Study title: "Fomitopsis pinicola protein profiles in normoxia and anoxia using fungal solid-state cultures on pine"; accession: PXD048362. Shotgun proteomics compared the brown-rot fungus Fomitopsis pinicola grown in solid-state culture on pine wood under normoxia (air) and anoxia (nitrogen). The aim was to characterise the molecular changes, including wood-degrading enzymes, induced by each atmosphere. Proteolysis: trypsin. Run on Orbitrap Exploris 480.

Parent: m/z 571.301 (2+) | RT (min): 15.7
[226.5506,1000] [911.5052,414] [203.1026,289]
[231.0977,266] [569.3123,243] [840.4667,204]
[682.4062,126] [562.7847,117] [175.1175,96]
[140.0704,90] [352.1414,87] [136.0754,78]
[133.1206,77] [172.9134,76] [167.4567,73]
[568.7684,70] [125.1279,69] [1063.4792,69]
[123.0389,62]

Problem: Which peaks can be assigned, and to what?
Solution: 175.1175 [y1] | 569.3123 [y5] | 682.4062 [y6] | 840.4667 [y8] | 911.5052 [y9] | 231.0977 [b2] | 203.1026 [a2] | 562.7847 [p-NH3(2+)]

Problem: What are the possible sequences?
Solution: TEAGTITGHVR
Probability correct: 99%

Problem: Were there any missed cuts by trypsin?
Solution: Zero missed sites.

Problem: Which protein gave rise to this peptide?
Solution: Coatomer subunit beta (FOMPIDRAFT_1159068, S8FZ77, Fomitopsis schrenkii), residues 917 to 927.

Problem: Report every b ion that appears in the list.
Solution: b2.

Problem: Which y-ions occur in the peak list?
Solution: y1, y5, y6, y8 and y9.